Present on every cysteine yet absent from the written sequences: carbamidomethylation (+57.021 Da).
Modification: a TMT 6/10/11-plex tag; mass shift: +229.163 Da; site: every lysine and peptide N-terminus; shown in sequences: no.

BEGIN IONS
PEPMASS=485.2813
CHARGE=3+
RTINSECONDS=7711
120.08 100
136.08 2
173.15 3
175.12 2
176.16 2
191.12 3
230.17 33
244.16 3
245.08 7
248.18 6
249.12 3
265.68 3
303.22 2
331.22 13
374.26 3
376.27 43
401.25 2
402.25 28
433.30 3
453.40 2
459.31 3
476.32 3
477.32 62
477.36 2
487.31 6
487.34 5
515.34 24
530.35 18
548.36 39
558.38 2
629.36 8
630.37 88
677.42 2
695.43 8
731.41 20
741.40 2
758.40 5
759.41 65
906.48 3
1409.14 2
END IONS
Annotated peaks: y1 at 376.27, y2 at 477.32, y3 at 548.36, y4 at 695.43, b1 at 331.22, b2 at 402.25, b3 at 515.34, b4 at 630.37, b5 at 759.41, b6 at 906.48, y2-H2O at 459.31, y3-H2O at 530.35, y3-H2O++ at 265.68, y4-H2O at 677.42, b5-H2O at 741.40, a1 at 303.22, a2 at 374.26, a3 at 487.34, a5 at 731.41, internal DE at 245.08, immonium F at 120.08, whole tag at 230.17
Candidate: TALDEFATK - 99%
Formula: C60[13C]8H110N12[15N]2O20; Error: -0.6 ppm; Explained intensity: 91%; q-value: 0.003; Source protein: Spectrin alpha chain, non-erythrocytic 1 (SPTAN1, Q13813); Location: 524-532; Measured neutral mass: 1452.822 Da; Order not fixed by the main ion series: none

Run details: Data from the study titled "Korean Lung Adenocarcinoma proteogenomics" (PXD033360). The specimen is from Homo sapiens. Peptides were generated by digestion with trypsin. The instrument in this experiment was Q Exactive; ions were fragmented by HCD.